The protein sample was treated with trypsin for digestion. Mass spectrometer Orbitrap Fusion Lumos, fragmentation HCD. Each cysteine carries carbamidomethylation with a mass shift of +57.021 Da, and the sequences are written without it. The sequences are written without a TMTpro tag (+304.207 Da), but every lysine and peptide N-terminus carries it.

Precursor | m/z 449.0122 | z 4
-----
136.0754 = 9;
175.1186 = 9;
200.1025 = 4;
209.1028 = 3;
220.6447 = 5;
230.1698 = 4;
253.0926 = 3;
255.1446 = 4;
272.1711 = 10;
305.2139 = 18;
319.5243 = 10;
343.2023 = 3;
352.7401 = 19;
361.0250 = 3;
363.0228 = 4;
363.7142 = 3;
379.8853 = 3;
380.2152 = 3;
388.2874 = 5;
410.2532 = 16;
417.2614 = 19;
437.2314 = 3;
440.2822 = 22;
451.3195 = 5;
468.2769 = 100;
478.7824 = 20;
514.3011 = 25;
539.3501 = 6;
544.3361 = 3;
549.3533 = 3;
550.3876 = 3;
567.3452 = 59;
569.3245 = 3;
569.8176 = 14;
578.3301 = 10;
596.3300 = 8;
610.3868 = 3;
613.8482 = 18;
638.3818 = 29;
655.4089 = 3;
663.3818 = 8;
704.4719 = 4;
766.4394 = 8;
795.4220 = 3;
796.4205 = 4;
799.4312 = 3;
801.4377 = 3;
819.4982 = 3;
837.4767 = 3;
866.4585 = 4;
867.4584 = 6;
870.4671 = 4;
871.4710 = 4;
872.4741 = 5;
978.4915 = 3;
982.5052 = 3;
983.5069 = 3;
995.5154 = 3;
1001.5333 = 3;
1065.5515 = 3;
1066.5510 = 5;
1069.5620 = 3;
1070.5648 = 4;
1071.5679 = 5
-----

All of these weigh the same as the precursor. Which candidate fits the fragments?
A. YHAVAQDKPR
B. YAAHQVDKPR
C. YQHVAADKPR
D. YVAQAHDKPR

YVAQAHDKPR, candidate D. Matched b and y ions stand at 8 for A, 8 for B, 9 for C and 18 for D.

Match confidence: very high
Fragment assignments: 175.1186: y1 +R | 272.1711: y2 +P | 704.4719: y3 +K | 352.7401: y3^2 | 819.4982: y4 +D | 410.2532: y4^2 | 478.7824: y5^2 +H | 319.5243: y5^3 | 514.3011: y6^2 +A | 343.2023: y6^3 | 578.3301: y7^2 +Q | 613.8482: y8^2 +A | 663.3818: y9^2 +V | 468.2769: b1 +Y | 567.3452: b2 +V | 638.3818: b3 +A | 766.4394: b4 +Q | 837.4767: b5 +A | 255.1446: y2-NH3 | 569.3245: y7-H2O^2 | 569.8176: y7-NH3^2 | 440.2822: a1 | 539.3501: a2 | 610.3868: a3 | 200.1025: int AQ | 209.1028: int AH | 253.0926: int HD | 136.0754: Imm-Y | 305.2139: intact tag